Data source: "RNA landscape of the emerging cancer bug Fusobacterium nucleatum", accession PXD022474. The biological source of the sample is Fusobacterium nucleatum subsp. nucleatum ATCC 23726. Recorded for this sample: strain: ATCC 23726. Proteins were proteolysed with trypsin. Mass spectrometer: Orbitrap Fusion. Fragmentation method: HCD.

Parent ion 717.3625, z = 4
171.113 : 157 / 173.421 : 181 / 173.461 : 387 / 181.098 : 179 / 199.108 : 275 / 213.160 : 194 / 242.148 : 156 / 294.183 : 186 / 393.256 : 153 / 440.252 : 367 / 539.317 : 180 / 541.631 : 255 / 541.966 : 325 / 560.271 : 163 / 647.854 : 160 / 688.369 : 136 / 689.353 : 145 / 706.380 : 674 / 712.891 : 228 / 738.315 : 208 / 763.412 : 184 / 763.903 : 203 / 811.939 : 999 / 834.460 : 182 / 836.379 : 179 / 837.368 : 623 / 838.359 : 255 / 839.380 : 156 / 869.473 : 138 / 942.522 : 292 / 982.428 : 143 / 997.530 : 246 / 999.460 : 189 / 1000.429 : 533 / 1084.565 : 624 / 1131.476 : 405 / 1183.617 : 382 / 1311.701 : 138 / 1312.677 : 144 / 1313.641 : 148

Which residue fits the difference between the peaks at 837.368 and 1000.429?
Delta = 163.061; match: tyrosine (Y) (residue mass 163.063).

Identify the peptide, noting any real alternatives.
DSN(+0.98)KYEVYMLPTLQVSYKPTDFVK
Match probability: 0.90
Could also be: n/a

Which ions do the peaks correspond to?
- 811.939: y14²⁺
- 706.380: y6
- 1084.565: y9
- 837.368: b7
- 1000.429: b8
- 1131.476: b9
- 1183.617: y10
- 440.252: internal-PTLQ
- 541.966: y14³⁺ iso1
- 199.108: internal-PT
- 541.631: y14³⁺
- 997.530: y8
- 712.891: y12²⁺
- 763.412: y13²⁺
- 834.460: y7
- 539.317: internal-PTLQV
- 181.098: internal-PT-H2O
- 560.271: internal-PTDFV
- 171.113: internal-PT-CO
- 242.148: internal-LQ
- 393.256: y3
- 689.353: y6-NH3
- 982.428: b8-H2O
- 1311.701: y11
- 688.369: y6-H2O